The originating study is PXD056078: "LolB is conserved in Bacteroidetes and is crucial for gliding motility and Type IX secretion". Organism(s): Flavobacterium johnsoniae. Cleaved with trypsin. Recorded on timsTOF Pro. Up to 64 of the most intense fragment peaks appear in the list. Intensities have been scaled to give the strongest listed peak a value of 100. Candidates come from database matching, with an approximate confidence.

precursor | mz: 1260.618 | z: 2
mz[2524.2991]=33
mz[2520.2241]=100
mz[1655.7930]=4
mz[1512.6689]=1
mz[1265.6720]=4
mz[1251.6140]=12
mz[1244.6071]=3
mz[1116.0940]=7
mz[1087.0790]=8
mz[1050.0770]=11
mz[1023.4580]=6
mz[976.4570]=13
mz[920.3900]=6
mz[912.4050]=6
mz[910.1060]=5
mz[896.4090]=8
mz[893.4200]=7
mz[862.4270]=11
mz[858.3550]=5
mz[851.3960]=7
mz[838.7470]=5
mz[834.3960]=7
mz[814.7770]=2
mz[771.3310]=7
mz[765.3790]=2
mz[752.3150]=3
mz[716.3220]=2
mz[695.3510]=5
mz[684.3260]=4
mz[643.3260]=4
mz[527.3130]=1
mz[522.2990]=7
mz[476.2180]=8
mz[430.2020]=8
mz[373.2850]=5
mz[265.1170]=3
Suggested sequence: EYYLNSVANTIYLNPAGDLDFK, 60%; or another sequence or form, 40%
Peaks accounted for:
522.30 → y4
765.38 → y7 +AGD
862.43 → y8 +P
976.46 → y9 +N
752.32 → b6-H2O
851.40 → b7-H2O
265.12 → a2
1251.61 → p-H2O^2
2520.22 → p